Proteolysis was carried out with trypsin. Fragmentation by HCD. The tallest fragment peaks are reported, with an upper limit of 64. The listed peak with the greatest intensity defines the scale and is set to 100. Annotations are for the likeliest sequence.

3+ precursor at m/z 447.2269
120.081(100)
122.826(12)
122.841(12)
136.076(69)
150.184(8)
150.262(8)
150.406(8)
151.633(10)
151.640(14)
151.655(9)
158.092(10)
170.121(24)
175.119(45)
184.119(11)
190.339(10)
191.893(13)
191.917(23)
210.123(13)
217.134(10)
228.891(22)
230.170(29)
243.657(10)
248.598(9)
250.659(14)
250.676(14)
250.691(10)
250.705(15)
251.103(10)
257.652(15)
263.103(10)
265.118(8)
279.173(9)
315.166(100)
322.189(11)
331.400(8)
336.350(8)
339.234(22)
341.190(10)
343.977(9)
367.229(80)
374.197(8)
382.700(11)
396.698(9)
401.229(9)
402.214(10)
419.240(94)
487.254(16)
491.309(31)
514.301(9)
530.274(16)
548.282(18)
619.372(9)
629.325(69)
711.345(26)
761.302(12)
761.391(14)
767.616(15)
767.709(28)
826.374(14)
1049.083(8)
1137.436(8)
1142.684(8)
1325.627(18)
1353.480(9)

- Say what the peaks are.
  175.12 = y1 +R, 322.19 = y2 +F, 419.24 = y3 +P, 210.12 = y3²⁺, 548.28 = y4 +E, 711.35 = y5 +Y, 826.37 = y6 +D, 367.23 = b1 +[+229.1629]-H, 184.12 = b1²⁺, 514.30 = b2 +F, 257.65 = b2²⁺, 629.33 = b3 +D, 315.17 = b3²⁺, 396.70 = b4²⁺ +Y, 158.09 = y1-NH3, 401.23 = y3-H2O, 402.21 = y3-NH3, 530.27 = y4-H2O, 339.23 = a1, 263.10 = internal FD, 120.08 = immonium F, 136.08 = immonium Y, 230.17 = tag ion

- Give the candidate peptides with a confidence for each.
  [+229.1629]-HFDYEPFR
Confidence: high, 99%
Next best: none in contention

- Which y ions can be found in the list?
  y1, y2, y3, y4, y5 and y6.

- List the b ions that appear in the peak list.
  b1, b2, b3 and b4.

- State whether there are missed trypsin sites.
  The peptide contains none.

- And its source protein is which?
  DhaL domain-containing protein (BWR10_07840, A0A5P5ZC52), residues 260 to 267 (not unique: other genes encoding it, 2).